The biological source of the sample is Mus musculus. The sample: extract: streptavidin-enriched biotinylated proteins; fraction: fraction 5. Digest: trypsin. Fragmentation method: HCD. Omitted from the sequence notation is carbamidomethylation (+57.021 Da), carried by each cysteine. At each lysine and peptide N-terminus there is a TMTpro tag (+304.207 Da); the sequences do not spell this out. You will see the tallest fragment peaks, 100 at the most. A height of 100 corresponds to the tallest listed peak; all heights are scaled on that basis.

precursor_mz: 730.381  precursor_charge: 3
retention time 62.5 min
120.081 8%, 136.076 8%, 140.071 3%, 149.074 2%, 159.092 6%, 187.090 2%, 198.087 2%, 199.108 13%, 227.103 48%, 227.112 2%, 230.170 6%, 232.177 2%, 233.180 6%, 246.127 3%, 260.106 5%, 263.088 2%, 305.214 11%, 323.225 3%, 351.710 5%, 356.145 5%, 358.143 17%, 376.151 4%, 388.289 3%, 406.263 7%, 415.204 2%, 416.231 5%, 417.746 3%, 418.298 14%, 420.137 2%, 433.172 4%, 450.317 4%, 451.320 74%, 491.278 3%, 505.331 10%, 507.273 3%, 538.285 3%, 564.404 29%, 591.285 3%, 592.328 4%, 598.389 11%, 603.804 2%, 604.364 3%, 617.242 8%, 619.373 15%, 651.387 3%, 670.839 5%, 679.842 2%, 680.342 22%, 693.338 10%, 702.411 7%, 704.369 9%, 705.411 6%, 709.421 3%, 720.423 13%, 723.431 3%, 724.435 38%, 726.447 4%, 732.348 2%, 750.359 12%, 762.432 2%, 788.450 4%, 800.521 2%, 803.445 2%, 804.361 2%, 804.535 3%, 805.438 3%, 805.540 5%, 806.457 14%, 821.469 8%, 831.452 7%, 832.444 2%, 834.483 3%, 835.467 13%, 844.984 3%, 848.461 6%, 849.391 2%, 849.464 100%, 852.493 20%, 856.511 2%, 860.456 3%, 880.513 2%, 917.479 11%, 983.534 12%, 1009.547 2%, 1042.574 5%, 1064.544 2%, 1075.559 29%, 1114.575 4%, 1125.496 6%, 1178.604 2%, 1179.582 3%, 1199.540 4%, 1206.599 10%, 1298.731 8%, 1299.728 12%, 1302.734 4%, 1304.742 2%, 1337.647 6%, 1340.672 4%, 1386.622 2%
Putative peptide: TVNTEPEMMQCLK (prob. 99%)
Modifications: only the fixed ones | Formula: C80[13C]14H159N19[15N]4O29S3 | Theoretical neutral mass: 2188.1187 Da | Explained intensity: 62% | Bond coverage: 11 of 12 | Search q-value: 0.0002 | Protein's organism: Mus musculus | Residues whose order the peaks leave open: P6-E7
Fragment ions:
- 451.320: y1+
- 564.404: y2+
- 724.435: y3+
- 852.493: y4+
- 983.534: y5+
- 1114.575: y6+
- 1340.672: y8+
- 670.839: y8++
- 406.263: b1+
- 505.331: b2+
- 619.373: b3+
- 720.423: b4+
- 849.464: b5+
- 1075.559: b7+
- 1206.599: b8+
- 1337.647: b9+
- 834.483: y4-H2O+
- 835.467: y4-NH3+
- 702.411: b4-H2O+
- 831.452: b5-H2O+
- 832.444: b5-NH3+
- 821.469: a5+
- 1178.604: a8+
- 199.108: internal EP-CO
- 227.103: internal EP
- 260.106: internal MQ
- 263.088: internal MM
- 356.145: internal EPE
- 358.143: internal PEM
- 420.137: internal MQC
- 617.242: internal PEMMQ
- 305.214: intact tag